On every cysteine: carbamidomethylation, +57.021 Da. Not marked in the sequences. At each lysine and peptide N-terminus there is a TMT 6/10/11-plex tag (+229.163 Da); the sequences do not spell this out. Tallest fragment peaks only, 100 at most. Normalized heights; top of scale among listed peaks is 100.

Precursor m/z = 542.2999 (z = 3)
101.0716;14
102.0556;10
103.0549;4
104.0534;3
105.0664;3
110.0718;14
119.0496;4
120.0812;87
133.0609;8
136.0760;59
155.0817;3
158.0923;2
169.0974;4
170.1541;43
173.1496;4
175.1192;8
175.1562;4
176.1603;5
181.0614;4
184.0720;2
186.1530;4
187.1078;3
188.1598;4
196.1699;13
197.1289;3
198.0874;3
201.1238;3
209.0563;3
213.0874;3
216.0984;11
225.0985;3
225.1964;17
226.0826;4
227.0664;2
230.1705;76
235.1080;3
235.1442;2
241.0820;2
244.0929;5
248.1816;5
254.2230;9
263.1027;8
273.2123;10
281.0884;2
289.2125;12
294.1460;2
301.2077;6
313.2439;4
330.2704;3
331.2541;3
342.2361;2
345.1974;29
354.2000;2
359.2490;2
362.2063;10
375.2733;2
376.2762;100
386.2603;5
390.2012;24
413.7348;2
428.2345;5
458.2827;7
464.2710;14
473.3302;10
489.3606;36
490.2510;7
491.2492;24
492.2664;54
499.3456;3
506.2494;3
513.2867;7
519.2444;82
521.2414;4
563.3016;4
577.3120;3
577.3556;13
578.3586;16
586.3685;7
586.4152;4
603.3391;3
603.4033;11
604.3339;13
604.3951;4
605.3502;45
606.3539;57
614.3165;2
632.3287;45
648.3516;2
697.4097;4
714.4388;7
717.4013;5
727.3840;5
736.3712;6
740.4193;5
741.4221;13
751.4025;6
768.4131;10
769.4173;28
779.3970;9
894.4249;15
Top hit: CELFDQNLK
Est. probability: 0.99
Elemental formula: C66[13C]8H119N15[15N]2O21S; Calculated mass: 1623.8696 Da; Precursor mass error: +5.1 ppm; Matched intensity: 44%; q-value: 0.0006; Protein match: Trafficking protein particle complex subunit 4 (Trappc4, Q9ES56); Location: 195-203; Organism: Mus musculus; Order not fixed by the main ion series: none
What each peak is: 376.2762 -> y1; 120.0812 -> F immonium; 519.2444 -> b2; 230.1705 -> whole tag; 632.3287 -> b3; 489.3606 -> y2; 390.2012 -> b1; 491.2492 -> a2; 894.4249 -> b5; 101.0716 -> Q immonium; 604.3339 -> a3; 603.4033 -> y3; 362.2063 -> a1; 102.0556 -> E immonium; 779.3970 -> b4; 714.4388 -> y4-NH3; 751.4025 -> a4; 359.2490 -> y1-NH3; 614.3165 -> b3-H2O

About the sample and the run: Organism: Mus musculus. Sample details: material: skeletal muscle. The digest was prepared with trypsin. The instrument used was Q Exactive HF.